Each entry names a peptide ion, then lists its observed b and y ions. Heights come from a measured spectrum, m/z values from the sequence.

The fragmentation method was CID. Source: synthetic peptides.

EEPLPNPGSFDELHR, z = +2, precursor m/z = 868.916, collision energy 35
(259.092,0.7) <b2>;(312.178,2.1) <y2>;(356.145,2.0) <b3>;(425.262,2.2) <y3>
(452.220,1.0) <y7 2+>;(469.229,3.8) <b4>;(480.730,0.3) <y8 2+>;(529.257,6.7) <y9 2+>
(554.305,7.0) <y4>;(566.282,0.3) <b5>;(586.278,0.8) <y10 2+>;(634.805,76.0) <y11 2+>
(669.331,4.4) <y5>;(680.325,5.6) <b6>;(691.347,1.5) <y12 2+>;(739.873,100.0) <y13 2+>
(777.378,0.2) <b7>;(781.860,0.3) <b14 2+>;(804.394,3.9) <y14 2+>;(816.400,5.3) <y6>
(834.399,0.9) <b8>;(903.432,4.1) <y7>;(921.431,1.0) <b9>;(960.453,2.9) <y8>
(1057.506,57.4) <y9>;(1068.500,1.5) <b10>;(1171.549,4.3) <y10>;(1183.527,2.6) <b11>
(1268.602,63.7) <y11>;(1312.569,1.5) <b12>;(1381.686,1.8) <y12>;(1425.653,1.1) <b13>
(1478.739,2.3) <y13>;(1562.712,3.2) <b14>

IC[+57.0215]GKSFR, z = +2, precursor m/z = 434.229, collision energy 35
(175.119,2.7) <y1>;(230.123,0.2) <b4 2+>;(269.161,0.5) <y4 2+>;(274.122,20.5) <b2>
(297.672,1.5) <y5 2+>;(322.187,2.8) <y2>;(331.143,2.7) <b3>;(347.173,1.6) <b6 2+>
(377.687,100.0) <y6 2+>;(409.219,14.9) <y3>;(459.238,1.5) <b4>;(537.314,6.0) <y4>
(546.270,1.1) <b5>;(594.336,92.2) <y5>;(693.339,2.4) <b6>;(754.366,9.4) <y6>

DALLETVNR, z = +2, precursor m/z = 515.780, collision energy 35
(175.119,2.1) <y1>;(187.071,13.0) <b2>;(245.143,0.1) <y4 2+>;(289.162,17.3) <y2>
(300.155,57.7) <b3>;(366.206,1.9) <y6 2+>;(388.230,16.8) <y3>;(413.239,57.7) <b4>
(422.748,33.5) <y7 2+>;(458.267,1.5) <y8 2+>;(489.278,40.1) <y4>;(542.282,24.5) <b5>
(618.321,100.0) <y5>;(643.330,12.7) <b6>;(731.405,82.1) <y6>;(742.398,7.6) <b7>
(844.489,11.7) <y7>;(856.441,4.0) <b8>;(915.526,0.1) <y8>

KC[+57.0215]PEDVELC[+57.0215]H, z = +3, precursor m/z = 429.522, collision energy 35
(145.070,0.8) <b2 2+>;(156.077,29.8) <y1>;(215.099,6.9) <y3 2+>;(258.118,2.3) <b4 2+>
(279.621,18.0) <y4 2+>;(289.133,4.0) <b2>;(315.631,6.6) <b5 2+>;(316.107,24.6) <y2>
(329.155,21.3) <y5 2+>;(365.165,56.7) <b6 2+>;(386.186,5.3) <b3>;(386.668,5.3) <y6 2+>
(429.191,0.1) <y3>;(451.190,1.1) <y7 2+>;(486.229,11.7) <b8 2+>;(499.716,6.4) <y8 2+>
(515.228,12.0) <b4>;(558.234,100.0) <y4>;(566.244,3.9) <b9 2+>;(579.731,5.0) <y9 2+>
(630.255,62.5) <b5>;(657.302,3.3) <y5>;(729.324,26.4) <b6>;(772.329,1.2) <y6>
(858.366,5.0) <b7>;(901.372,0.1) <y7>;(998.425,0.1) <y8>

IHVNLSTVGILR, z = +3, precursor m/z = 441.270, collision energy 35
(175.119,0.2) <y1>;(201.147,0.8) <y3 2+>;(229.658,0.1) <y4 2+>;(232.634,0.1) <b4 2+>
(251.150,0.1) <b2>;(279.192,3.1) <y5 2+>;(288.203,0.5) <y2>;(289.176,0.1) <b5 2+>
(329.716,0.9) <y6 2+>;(332.692,1.6) <b6 2+>;(350.219,0.1) <b3>;(373.232,0.1) <y7 2+>
(383.216,2.7) <b7 2+>;(401.287,1.0) <y3>;(429.774,100.0) <y8 2+>;(432.751,5.1) <b8 2+>
(458.309,10.7) <y4>;(461.261,1.1) <b9 2+>;(464.262,0.1) <b4>;(486.795,0.2) <y9 2+>
(517.803,1.1) <b10 2+>;(557.377,3.1) <y5>;(574.345,0.5) <b11 2+>;(577.346,0.3) <b5>
(658.425,1.2) <y6>;(664.378,0.5) <b6>;(745.457,0.1) <y7>;(765.425,2.1) <b7>
(864.494,0.1) <b8>;(921.515,0.1) <b9>;(1034.599,0.1) <b10>

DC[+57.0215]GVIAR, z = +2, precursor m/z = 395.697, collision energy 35
(175.119,6.8) <y1>;(246.156,18.9) <y2>;(258.169,0.5) <y5 2+>;(276.065,35.9) <b2>
(333.086,8.9) <b3>;(338.184,8.6) <y6 2+>;(359.240,71.7) <y3>;(432.155,22.1) <b4>
(458.309,12.9) <y4>;(515.330,100.0) <y5>;(545.239,7.6) <b5>;(616.276,3.6) <b6>
(675.361,1.3) <y6>